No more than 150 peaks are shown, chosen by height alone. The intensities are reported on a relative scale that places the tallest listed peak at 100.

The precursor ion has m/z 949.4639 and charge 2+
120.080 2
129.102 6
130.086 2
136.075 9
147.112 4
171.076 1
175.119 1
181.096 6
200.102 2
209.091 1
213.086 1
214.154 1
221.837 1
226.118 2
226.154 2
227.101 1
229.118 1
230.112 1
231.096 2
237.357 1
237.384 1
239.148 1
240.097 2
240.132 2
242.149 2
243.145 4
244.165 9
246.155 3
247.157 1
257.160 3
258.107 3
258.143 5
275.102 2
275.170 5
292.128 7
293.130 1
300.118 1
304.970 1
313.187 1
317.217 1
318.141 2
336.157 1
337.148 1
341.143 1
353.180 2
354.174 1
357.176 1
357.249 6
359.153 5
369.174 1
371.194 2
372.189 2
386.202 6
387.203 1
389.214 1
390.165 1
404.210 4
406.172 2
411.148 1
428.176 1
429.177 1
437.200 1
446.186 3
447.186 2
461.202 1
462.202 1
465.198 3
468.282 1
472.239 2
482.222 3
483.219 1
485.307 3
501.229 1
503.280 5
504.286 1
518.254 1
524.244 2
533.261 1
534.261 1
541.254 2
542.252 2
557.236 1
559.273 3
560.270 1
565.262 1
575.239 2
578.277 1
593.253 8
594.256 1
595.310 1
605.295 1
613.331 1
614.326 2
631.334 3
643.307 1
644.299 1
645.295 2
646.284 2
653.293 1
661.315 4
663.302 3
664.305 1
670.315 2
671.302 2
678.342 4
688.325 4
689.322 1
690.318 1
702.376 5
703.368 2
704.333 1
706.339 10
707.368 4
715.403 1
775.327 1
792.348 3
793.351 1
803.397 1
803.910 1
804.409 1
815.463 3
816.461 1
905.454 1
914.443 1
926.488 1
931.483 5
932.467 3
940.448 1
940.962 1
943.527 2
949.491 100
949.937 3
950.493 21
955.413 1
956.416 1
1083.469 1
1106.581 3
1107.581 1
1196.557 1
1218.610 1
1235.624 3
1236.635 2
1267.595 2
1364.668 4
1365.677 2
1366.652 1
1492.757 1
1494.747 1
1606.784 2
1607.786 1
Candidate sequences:
1. YQNKEEYQLAQVEQK (confident, 99%)
PTMs: none
Formula: C83H128N22O29
Share of listed intensity explained: 30%
Protein match: Nucleolar RNA helicase 2 (Ddx21, Q9JIK5)
Cleavage: one end was not made by the enzyme
Order not fixed by the main ion series: Y1-Q2
Explained peaks: 129.102 y1-H2O | 130.086 y1-NH3 | 136.075 imm(Y) | 147.112 y1 | 257.160 y2-H2O | 258.143 y2-NH3 | 275.102 b2-NH3 | 275.170 y2 | 292.128 b2 | 293.130 b2 isotope | 313.187 int(QLA) | 354.174 int(NKE-H2O) | 357.176 int(QVE) | 372.189 int(NKE) | 386.202 y3-H2O | 387.203 y3-H2O isotope | 404.210 y3 | 406.172 b3 | 501.229 int(NKEE) | 503.280 y4 | 504.286 y4 isotope | 534.261 b4 | 613.331 y5-H2O | 631.334 y5 | 645.295 b5-H2O | 646.284 b5-NH3 | 663.302 b5 | 664.305 b5 isotope | 702.376 y6 | 775.327 b6-NH3 | 792.348 b6 | 793.351 b6 isotope | 803.910 y13²⁺ | 815.463 y7 | 816.461 y7 isotope | 926.488 y8-NH3 | 940.448 p-H2O²⁺ | 940.962 p-NH3²⁺ | 943.527 y8 | 955.413 b7 | 956.416 b7 isotope | 1083.469 b8 | 1106.581 y9 | 1107.581 y9 isotope | 1196.557 b9 | 1218.610 y10-NH3 | 1235.624 y10 | 1236.635 y10 isotope | 1267.595 b10 | 1364.668 y11 | 1365.677 y11 isotope | 1492.757 y12 | 1606.784 y13 | 1607.786 y13 isotope

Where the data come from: The sample under study is from Mus musculus. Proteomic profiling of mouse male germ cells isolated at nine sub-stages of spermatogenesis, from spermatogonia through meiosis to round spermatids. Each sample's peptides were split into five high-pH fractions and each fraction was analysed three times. Sample conditions: material: male germ cells; fraction: fraction 1. The proteins were cleaved with trypsin. The peptide ions were fragmented by HCD; the mass spectrometer was Q Exactive HF.